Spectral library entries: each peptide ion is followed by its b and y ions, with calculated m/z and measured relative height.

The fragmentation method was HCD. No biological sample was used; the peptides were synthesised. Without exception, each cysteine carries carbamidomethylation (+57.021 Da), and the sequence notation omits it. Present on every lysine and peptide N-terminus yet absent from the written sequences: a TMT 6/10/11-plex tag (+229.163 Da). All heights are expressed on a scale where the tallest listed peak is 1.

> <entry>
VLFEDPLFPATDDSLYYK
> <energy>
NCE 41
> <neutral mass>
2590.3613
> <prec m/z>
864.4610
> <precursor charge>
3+
329.239;0.240 <b_1>
376.276;0.410 <y_1>
442.323;0.310 <b_2>
539.339;0.370 <y_2>
589.391;0.210 <b_3>
702.402;0.350 <y_3>
718.434;0.190 <b_4>
815.486;0.110 <y_4>
833.461;1.000 <b_5>
902.518;0.110 <y_5>
930.513;0.120 <b_6>
1017.545;0.060 <y_6>
1043.597;0.200 <b_7>
1132.572;0.030 <y_7>
1190.666;0.060 <b_8>
1233.620;0.040 <y_8>
1304.657;0.020 <y_9>
1401.710;0.050 <y_10>
END

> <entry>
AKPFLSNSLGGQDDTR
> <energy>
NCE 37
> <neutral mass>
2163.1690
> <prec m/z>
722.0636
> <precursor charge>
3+
175.119;0.130 <y_1>
276.167;1.000 <y_2>
301.207;0.090 <b_1>
329.736;0.160 <b_2++>
378.263;0.020 <b_3++>
391.194;0.140 <y_3>
451.797;0.240 <b_4++>
506.221;0.020 <y_4>
508.339;0.190 <b_5++>
551.855;0.150 <b_6++>
608.876;0.270 <b_7++>
652.392;0.300 <b_8++>
658.465;0.120 <b_2>
691.301;0.050 <y_6>
708.934;0.080 <b_9++>
737.445;0.070 <b_10++>
748.322;0.240 <y_7>
765.956;0.040 <b_11++>
829.985;0.030 <b_12++>
861.406;0.090 <y_8>
887.499;0.050 <b_13++>
902.586;0.040 <b_4>
932.492;0.040 <y_15++>
945.012;0.100 <b_14++>
948.438;0.090 <y_9>
1015.670;0.030 <b_5>
1062.481;0.050 <y_10>
1102.703;0.020 <b_6>
1149.513;0.120 <y_11>
1216.745;0.030 <b_7>
1262.597;0.040 <y_12>
1303.777;0.010 <b_8>
1409.666;0.010 <y_13>
1506.718;0.110 <y_14>
END

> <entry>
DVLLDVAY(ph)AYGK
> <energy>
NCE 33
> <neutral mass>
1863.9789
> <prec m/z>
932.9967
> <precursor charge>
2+
345.197;0.570 <b_1>
376.276;0.550 <y_1>
433.297;0.480 <y_2>
444.266;0.600 <b_2>
557.350;0.630 <b_3>
596.361;0.270 <y_3>
667.398;0.290 <y_4>
670.434;0.440 <b_4>
785.461;1.000 <b_5>
884.529;0.830 <b_6>
910.427;0.220 <y_5>
955.566;0.270 <b_7>
981.464;0.390 <y_6>
1080.533;0.440 <y_7>
1195.560;0.280 <y_8>
1198.596;0.140 <b_8>
1269.633;0.100 <b_9>
1308.644;0.210 <y_9>
1421.728;0.130 <y_10>
1432.696;0.060 <b_10>
1489.718;0.030 <b_11>
1520.796;0.080 <y_11>
END

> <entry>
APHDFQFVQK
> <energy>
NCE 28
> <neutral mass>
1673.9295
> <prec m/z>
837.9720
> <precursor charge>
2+
301.207;0.820 <b_1>
376.276;0.220 <y_1>
398.260;0.040 <b_2>
504.334;0.250 <y_2>
535.319;0.100 <b_3>
536.774;0.030 <b_7++>
603.403;0.130 <y_3>
639.346;0.100 <y_8++>
650.346;0.560 <b_4>
687.872;1.000 <y_9++>
750.471;0.170 <y_4>
797.414;0.070 <b_5>
878.530;0.120 <y_5>
925.473;0.100 <b_6>
1025.598;0.450 <y_6>
1072.541;0.050 <b_7>
1140.625;0.160 <y_7>
1171.610;0.130 <b_8>
1299.668;0.070 <b_9>
1374.737;0.490 <y_9>
END

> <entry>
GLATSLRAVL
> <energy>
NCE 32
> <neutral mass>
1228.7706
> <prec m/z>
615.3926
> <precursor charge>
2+
132.102;0.040 <y_1>
231.170;0.120 <y_2>
287.192;0.160 <b_1>
302.207;0.030 <y_3>
400.276;0.240 <b_2>
458.309;0.050 <y_4>
464.793;0.830 <b_7++>
471.313;0.210 <b_3>
500.311;0.350 <b_8++>
549.845;1.000 <b_9++>
571.393;0.060 <y_5>
572.361;0.200 <b_4>
658.425;0.080 <y_6>
659.393;0.280 <b_5>
759.472;0.140 <y_7>
772.477;0.130 <b_6>
830.509;0.220 <y_8>
943.594;0.100 <y_9>
END